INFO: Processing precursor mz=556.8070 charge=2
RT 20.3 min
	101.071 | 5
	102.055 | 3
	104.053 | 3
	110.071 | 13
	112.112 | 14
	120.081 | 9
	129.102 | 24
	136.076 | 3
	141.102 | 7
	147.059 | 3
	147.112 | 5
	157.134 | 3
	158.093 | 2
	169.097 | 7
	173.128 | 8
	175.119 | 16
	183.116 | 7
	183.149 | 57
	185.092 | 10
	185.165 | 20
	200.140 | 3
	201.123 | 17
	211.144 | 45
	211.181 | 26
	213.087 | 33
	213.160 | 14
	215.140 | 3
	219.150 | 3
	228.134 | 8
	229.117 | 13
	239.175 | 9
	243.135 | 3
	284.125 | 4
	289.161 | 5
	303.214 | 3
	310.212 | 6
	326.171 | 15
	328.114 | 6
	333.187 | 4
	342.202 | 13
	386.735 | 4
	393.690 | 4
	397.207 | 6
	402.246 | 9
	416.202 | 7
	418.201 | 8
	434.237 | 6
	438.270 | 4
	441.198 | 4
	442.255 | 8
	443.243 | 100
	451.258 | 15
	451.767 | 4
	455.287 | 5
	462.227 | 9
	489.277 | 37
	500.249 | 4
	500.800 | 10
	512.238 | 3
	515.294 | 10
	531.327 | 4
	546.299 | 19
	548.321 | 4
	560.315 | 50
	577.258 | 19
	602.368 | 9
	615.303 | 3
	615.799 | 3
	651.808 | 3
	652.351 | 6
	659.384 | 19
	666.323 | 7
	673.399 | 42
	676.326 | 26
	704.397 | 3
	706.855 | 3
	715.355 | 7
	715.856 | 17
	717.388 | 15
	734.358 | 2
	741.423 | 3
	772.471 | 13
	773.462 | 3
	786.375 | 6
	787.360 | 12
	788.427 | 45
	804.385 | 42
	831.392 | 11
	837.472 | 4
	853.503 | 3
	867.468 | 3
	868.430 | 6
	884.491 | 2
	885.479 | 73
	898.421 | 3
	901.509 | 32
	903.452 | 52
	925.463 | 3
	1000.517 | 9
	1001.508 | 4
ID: GAVPADAGSLVR
Probability correct: 99%
Modified residues: none
Chemical formula: C47H81N15O16
Calculated mass: 1111.5986 Da
Precursor mass error: +0.8 ppm
Bond coverage: 5 of 11
Protein: Chloride channel core (Amuc_0367, B2UN00)
Taxon: Akkermansia muciniphila
Precursor neutral mass: 1111.599 Da
Order not fixed by the main ion series: G1-V3, D6-A7, G8-V11
Peak labels: {"175.12": "y1", "531.33": "y5", "717.39": "y7", "788.43": "y8", "885.48": "y9", "443.24": "y9++", "228.13": "b3", "158.09": "y1-NH3", "867.47": "y9-H2O", "434.24": "y9-H2O++", "101.07": "a2", "200.14": "a3", "284.13": "internal PAD"}

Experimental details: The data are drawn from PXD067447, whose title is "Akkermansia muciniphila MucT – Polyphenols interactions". This one is from Akkermansia muciniphila ATCC BAA-835. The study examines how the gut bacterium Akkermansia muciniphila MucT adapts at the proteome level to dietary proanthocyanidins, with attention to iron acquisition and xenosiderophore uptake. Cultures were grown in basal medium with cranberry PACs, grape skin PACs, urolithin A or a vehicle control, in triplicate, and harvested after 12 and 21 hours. Digested with trypsin. Acquisition details: instrument Orbitrap Exploris 480, fragmentation HCD.